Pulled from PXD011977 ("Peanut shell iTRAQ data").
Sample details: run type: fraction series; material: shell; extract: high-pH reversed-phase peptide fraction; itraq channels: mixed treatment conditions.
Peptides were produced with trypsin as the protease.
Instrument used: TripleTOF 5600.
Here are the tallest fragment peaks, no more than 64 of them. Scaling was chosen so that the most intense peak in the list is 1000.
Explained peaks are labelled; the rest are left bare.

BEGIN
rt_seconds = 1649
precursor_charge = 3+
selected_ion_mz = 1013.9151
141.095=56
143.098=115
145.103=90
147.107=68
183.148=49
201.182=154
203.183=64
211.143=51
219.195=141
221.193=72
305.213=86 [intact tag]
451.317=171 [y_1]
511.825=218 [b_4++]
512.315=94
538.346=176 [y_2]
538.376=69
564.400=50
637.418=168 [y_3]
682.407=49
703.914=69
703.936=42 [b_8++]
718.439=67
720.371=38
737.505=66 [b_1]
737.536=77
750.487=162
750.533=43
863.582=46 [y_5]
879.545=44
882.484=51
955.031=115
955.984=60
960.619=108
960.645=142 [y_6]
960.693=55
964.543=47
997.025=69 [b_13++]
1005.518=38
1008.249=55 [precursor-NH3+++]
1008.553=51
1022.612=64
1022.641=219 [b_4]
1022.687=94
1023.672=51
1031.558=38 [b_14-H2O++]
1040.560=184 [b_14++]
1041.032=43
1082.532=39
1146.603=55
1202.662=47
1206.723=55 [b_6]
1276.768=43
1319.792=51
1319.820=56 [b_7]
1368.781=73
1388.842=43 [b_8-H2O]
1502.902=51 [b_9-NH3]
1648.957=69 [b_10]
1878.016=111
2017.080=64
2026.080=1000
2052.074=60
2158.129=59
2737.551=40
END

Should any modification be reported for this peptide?
Yes. To report: an iTRAQ 8-plex tag on the N-terminus, an iTRAQ 8-plex tag on K1 and an iTRAQ 8-plex tag on K20.

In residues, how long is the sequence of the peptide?
It has 20 residues.

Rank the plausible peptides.
[iTRAQ8plex]-K[iTRAQ8plex]LGDPSLSLEDDNSPIIVSK[iTRAQ8plex]
Assignment confidence: secure
Alternative assignments: none found

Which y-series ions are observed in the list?
y1, y2, y3, y5 and y6.

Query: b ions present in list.
b1, b4, b6, b7, b8, b10, b13 and b14.

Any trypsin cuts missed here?
The enzyme failed to cut after K1, giving a count of 1.

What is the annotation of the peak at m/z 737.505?
m/z 737.505 corresponds to b_1, i.e. the first residue (K), charge 1+.